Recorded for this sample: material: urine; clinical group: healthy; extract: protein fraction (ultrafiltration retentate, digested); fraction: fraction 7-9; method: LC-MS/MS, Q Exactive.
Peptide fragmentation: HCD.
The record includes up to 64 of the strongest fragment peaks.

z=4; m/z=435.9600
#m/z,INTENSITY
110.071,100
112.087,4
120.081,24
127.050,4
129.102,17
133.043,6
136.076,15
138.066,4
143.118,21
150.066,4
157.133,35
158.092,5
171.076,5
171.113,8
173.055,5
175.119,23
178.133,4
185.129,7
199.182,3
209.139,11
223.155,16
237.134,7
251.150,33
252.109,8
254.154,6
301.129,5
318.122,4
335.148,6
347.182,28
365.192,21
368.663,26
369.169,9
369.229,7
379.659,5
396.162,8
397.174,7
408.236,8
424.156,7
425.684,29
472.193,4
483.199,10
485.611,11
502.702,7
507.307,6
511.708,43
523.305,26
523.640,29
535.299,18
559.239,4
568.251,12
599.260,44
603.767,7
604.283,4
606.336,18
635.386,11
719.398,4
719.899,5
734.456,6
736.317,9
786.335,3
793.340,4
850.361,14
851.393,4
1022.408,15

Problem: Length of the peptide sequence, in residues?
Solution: A total of 16 residues.

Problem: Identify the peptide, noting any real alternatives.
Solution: HLNAVALGDGGHYTC[+57.0215]R, probability 0.99

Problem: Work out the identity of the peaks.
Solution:
* 175.119 = y1
* 335.148 = y2
* 599.260 = y4
* 736.317 = y5
* 368.663 = y5^2
* 793.340 = y6
* 397.174 = y6^2
* 850.361 = y7
* 425.684 = y7^2
* 483.199 = y8^2
* 1022.408 = y9
* 511.708 = y9^2
* 568.251 = y10^2
* 603.767 = y11^2
* 251.150 = b2
* 365.192 = b3
* 535.299 = b5
* 606.336 = b6
* 158.092 = y1-NH3
* 318.122 = y2-NH3
* 502.702 = y9-H2O^2
* 347.182 = b3-H2O
* 223.155 = a2
* 143.118 = int(AV-CO)
* 157.133 = int(AL-CO)
* 171.113 = int(AV)
* 173.055 = int(GD)
* 185.129 = int(AL)
* 252.109 = int(GGH)
* 301.129 = int(HY)
* 110.071 = imm. H
* 112.087 = imm. R-NH3
* 133.043 = imm. C(cam)
* 136.076 = imm. Y